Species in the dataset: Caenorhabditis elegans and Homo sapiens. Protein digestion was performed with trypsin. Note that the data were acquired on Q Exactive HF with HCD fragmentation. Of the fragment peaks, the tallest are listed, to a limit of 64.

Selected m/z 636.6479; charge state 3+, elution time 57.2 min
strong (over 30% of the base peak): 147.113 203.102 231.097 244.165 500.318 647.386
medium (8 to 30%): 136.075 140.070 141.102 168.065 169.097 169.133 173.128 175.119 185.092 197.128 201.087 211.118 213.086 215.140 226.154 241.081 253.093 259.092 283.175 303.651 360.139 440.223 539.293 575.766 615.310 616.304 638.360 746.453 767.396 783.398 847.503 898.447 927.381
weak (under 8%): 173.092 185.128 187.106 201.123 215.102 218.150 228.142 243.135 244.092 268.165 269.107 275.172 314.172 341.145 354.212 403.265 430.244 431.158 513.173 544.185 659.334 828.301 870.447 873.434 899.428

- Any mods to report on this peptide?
  None to report.

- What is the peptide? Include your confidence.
  ARPDVVEMHDVTAQDPK
Estimated probability: 0.99

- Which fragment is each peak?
  * 244.165 = y2
* 147.113 = y1
* 767.396 = b7
* 226.154 = y2-H2O
* 898.447 = b8
* 440.223 = b4
* 211.118 = b2-NH3
* 575.766 = b10²⁺
* 539.293 = b5
* 638.360 = b6
* 616.304 = b11-H2O²⁺
* 870.447 = a8
* 513.173 = internal EMHD
* 873.434 = y8
* 228.142 = b2
* 314.172 = internal DVV
* 659.334 = y6
* 341.145 = internal QDP

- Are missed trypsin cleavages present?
  No.

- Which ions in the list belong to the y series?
  y1, y2, y6 and y8.

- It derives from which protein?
  Splicing factor 3B subunit 2 (SF3B2, Q13435, Homo sapiens), residues 470 to 486.